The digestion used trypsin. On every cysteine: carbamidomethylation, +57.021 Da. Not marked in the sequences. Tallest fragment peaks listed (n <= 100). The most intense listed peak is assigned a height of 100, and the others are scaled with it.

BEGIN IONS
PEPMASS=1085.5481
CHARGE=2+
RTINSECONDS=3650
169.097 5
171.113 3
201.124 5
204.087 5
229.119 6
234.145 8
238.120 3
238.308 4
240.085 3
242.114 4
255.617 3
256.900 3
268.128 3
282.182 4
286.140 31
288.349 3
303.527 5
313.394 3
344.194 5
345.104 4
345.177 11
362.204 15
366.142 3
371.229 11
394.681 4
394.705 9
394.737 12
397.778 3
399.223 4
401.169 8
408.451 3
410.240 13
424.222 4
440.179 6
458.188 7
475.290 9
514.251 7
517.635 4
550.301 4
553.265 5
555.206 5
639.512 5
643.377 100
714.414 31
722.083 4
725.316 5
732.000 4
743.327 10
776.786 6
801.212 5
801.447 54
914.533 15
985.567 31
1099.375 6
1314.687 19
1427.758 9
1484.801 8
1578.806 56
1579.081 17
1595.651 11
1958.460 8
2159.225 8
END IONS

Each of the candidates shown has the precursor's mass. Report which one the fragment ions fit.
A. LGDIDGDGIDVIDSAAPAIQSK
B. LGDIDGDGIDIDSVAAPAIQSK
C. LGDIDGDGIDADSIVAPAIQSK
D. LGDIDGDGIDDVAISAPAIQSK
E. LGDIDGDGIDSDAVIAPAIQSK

The answer is D.

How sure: high, 99%
Identified fragments:
| m/z | ion |
|---|---|
| 169.097 | int AP |
| 171.113 | b2+ |
| 201.124 | int IS |
| 229.119 | int DI |
| 234.145 | y2+ |
| 268.128 | b3-H2O+ |
| 282.182 | int PAI |
| 286.140 | b3+ |
| 344.194 | y3-H2O+ |
| 345.104 | int DGDG |
| 345.177 | y3-NH3+ |
| 362.204 | y3+ |
| 371.229 | a4+ |
| 399.223 | b4+ |
| 401.169 | int GDID |
| 410.240 | int PAIQ |
| 475.290 | y4+ |
| 514.251 | b5+ |
| 553.265 | b6-H2O+ |
| 643.377 | y6+ |
| 714.414 | y7+ |
| 725.316 | b8-H2O+ |
| 743.327 | b8+ |
| 801.447 | y8+ |
| 914.533 | y9+ |
| 985.567 | y10+ |
| 1314.687 | y13+ |
| 1484.801 | y15+ |